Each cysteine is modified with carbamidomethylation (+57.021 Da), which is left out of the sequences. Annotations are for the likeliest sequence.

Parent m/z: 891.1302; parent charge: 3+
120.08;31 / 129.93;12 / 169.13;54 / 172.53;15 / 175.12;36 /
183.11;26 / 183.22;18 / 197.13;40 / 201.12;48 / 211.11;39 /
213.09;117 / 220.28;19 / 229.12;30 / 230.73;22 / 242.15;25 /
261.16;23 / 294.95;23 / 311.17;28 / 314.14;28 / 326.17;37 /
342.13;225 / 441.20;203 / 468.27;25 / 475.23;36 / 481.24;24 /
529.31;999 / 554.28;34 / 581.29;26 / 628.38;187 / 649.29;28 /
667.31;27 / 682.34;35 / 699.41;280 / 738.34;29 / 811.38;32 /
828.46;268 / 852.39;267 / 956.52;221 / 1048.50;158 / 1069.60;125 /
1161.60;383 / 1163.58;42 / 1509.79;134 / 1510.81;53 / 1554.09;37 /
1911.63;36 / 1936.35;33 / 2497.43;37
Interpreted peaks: int(PV-CO) = 169.13; y1 = 175.12; int(SI-H2O) = 183.11; int(PV) = 197.13; int(SI) = 201.12; int(EV-H2O) = 211.11; b2-H2O = 213.09; int(EV) = 229.12; int(LQ) = 242.15; int(NPV) = 311.17; int(LPD) = 326.17; int(PDE) = 342.13; int(PDEV) = 441.20; b9++ = 475.23; y5 = 529.31; int(PDEVL) = 554.28; b11++ = 581.29; y6 = 628.38; b6-H2O = 649.29; b6 = 667.31; int(PDEVLQ) = 682.34; y7 = 699.41; b7 = 738.34; y8 = 828.46; b8 = 852.39; y9 = 956.52; b10 = 1048.50; y10 = 1069.60; b11 = 1161.60; y14 = 1509.79
Putative IDs:
1. ETDAHLANPVLPDEVLQEAVPGSIR selected as M+1 - fairly high
Molecular formula: C116H188N32O40
Theoretical neutral mass: 2669.3661 Da
Residues whose order the peaks leave open: E1-L6, P12-V15, P21-I24

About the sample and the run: Species sampled: Homo sapiens. The proteins were cleaved with trypsin. Note that fragmentation was by HCD.